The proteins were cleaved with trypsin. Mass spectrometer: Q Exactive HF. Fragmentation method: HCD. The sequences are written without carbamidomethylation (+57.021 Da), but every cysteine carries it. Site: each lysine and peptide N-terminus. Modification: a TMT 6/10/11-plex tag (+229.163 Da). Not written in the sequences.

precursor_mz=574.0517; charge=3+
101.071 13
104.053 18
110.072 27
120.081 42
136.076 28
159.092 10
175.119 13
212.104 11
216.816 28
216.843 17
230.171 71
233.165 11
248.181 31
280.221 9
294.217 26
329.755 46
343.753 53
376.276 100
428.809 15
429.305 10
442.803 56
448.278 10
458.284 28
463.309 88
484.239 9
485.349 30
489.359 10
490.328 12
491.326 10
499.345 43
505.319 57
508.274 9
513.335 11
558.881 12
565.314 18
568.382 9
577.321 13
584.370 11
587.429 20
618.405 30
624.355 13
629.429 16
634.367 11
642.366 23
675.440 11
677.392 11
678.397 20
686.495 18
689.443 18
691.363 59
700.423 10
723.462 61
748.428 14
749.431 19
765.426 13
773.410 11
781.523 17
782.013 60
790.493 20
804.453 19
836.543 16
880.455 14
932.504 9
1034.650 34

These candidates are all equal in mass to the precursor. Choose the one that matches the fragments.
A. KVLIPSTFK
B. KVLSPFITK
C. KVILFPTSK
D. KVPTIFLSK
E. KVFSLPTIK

D, which is KVPTIFLSK. Matched b and y ions: 6 for A, 6 for B, 8 for C, 11 for D and 7 for E.

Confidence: high
Peak annotations: 376.28 -> y1, 463.31 -> y2, 723.46 -> y4, 836.54 -> y5, 1034.65 -> y7, 587.43 -> b1, 294.22 -> b1^2, 686.50 -> b2, 343.75 -> b2^2, 442.80 -> b4^2, 499.35 -> b5^2, 120.08 -> immonium F, 230.17 -> cleaved tag